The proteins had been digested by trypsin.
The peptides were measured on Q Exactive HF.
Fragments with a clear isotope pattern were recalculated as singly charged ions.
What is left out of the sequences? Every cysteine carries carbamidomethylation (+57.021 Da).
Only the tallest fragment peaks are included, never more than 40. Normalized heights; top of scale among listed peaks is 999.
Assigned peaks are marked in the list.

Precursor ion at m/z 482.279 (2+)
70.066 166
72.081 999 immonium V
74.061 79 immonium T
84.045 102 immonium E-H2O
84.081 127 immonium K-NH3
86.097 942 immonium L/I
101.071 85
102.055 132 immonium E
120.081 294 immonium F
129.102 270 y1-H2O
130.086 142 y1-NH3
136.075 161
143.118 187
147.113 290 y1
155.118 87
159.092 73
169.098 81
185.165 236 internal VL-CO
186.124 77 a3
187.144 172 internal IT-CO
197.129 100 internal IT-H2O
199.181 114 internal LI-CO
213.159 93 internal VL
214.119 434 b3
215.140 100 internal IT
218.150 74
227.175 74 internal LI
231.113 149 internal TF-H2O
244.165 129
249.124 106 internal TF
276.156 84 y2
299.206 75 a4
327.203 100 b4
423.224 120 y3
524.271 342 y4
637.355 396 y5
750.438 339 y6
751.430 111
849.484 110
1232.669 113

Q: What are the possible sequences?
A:
1. GGVLITFEK (prob. 99%)

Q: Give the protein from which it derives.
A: (thale cress) hypothetical protein (AN1_LOCUS7394, A0A654ERL1), residues 104 to 112 (other genes whose proteins hold it: 2).

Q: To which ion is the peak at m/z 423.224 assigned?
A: The peak at m/z 423.224 is y3: the last 3 residues (FEK), charge 1+.

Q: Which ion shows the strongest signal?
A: You are looking at immonium V at m/z 72.081, which corresponds to the immonium ion of valine.